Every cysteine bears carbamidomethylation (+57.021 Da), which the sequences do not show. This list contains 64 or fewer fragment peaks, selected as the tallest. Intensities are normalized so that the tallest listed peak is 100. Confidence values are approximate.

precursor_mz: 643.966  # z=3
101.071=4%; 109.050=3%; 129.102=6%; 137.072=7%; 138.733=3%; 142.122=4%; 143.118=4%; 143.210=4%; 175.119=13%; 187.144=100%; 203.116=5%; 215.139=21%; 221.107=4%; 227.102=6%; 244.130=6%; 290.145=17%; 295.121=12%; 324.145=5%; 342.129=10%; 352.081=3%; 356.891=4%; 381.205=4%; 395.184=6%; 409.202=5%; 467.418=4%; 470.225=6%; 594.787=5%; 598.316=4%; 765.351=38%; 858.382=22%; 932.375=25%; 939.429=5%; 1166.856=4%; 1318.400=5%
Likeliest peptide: TIADPEDKKPEDWDDR 90%
Chemical formula: C82H124N22O32
Bonds covered: 6 of 15
Protein: Calnexin (LOC112279926, A0A2K1KUN5)
Residues: 223-238
Observed mass: 1928.876 Da
Stretches of unproven order: T1-I2, A3-D4, P5-D7, P10-D14
Peak labels:
101.071=4% "unknown"; 109.050=3% "unknown"; 129.102=6% "unknown"; 137.072=7% "unknown"; 138.733=3% "unknown"; 142.122=4% "unknown"; 143.118=4% "unknown"; 143.210=4% "unknown"; 175.119=13% "y1+"; 187.144=100% "a2+"; 203.116=5% "unknown"; 215.139=21% "b2+"; 221.107=4% "unknown"; 227.102=6% "int(PE)"; 244.130=6% "int(DK)"; 290.145=17% "y2+"; 295.121=12% "unknown"; 324.145=5% "unknown"; 342.129=10% "int(DPE)"; 352.081=3% "unknown"; 356.891=4% "unknown"; 381.205=4% "unknown"; 395.184=6% "unknown"; 409.202=5% "unknown"; 467.418=4% "unknown"; 470.225=6% "int(PEDK)"; 594.787=5% "y9++"; 598.316=4% "int(PEDKK)"; 765.351=38% "y12++"; 858.382=22% "y14++"; 932.375=25% "y7+"; 939.429=5% "unknown"; 1166.856=4% "unknown"; 1318.400=5% "unknown"

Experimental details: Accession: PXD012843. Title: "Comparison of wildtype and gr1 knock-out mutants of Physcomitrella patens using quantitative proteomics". The origin of the sample is Physcomitrium patens. Recorded for this sample: material: protonema; treatment: low light; mixed genotypes: wild type background (plastid roGFP2 sensor line) and gr1 knockout. enzyme=trypsin. The measurements used Q Exactive as the mass spectrometer and HCD for fragmentation.